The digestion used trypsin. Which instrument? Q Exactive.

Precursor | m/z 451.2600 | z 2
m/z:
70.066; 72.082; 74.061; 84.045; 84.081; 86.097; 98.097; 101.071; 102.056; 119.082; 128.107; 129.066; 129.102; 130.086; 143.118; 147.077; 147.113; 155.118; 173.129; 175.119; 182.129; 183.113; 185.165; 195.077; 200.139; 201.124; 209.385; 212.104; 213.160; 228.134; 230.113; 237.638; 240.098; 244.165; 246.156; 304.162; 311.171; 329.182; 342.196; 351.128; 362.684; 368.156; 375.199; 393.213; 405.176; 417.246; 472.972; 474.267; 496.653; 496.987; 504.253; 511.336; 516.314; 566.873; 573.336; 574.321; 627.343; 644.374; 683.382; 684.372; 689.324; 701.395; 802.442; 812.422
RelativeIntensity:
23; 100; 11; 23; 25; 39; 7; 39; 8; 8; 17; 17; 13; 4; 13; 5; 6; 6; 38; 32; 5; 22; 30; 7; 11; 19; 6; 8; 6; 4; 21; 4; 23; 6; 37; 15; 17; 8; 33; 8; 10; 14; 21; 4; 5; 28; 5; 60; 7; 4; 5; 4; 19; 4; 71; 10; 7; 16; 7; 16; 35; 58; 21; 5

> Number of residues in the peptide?
It contains 8 residues.

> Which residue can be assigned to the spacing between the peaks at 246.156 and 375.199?
Observed difference: 129.043. Matching residue: glutamate (E). Residue mass: 129.043.

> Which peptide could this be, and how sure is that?
VTQVVEAR
Confidence: 99%
Could also be: nothing close

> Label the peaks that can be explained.
immonium V 72.082 | immonium T 74.061 | immonium E-H2O 84.045 | immonium Q 101.071 | immonium E 102.056 | a2 173.129 | y1 175.119 | b2-H2O 183.113 | internal QV-CO 200.139 | b2 201.124 | internal TQ-H2O 212.104 | internal QV 228.134 | internal TQ 230.113 | y4²⁺ 237.638 | y2 246.156 | b3-H2O 311.171 | b3 329.182 | y6-H2O²⁺ 342.196 | y3 375.199 | y7-NH3²⁺ 393.213 | y4 474.267 | y5 573.336 | y6-H2O 683.382 | y6-NH3 684.372 | y6 701.395 | y7 802.442

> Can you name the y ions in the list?
y1, y2, y3, y4, y5, y6 and y7.

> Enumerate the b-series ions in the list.
b2 and b3.